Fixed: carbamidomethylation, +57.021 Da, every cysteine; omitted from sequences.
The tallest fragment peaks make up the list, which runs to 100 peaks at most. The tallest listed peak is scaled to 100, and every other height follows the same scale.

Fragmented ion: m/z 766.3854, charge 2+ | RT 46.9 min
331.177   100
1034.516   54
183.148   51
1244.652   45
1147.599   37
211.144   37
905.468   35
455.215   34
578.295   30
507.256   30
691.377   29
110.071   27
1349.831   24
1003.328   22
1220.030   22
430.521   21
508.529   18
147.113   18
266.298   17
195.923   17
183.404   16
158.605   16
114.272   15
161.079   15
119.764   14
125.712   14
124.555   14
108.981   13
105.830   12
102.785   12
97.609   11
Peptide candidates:
1) ADTPLEDVLASAW(+15.99)K, more likely than not, 70%
Peaks accounted for: y1 = 147.113; y4 = 507.256; y5 = 578.295; y6 = 691.377; y8 = 905.468; y9 = 1034.516; y10 = 1147.599; y11 = 1244.652; y2-18 = 331.177; int. PLED = 455.215

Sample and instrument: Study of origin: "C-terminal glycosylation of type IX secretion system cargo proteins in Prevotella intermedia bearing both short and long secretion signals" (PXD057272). Species of origin: Prevotella intermedia ATCC 25611 = DSM 20706. Proteolytic enzyme: trypsin. Recorded on Orbitrap Fusion Lumos.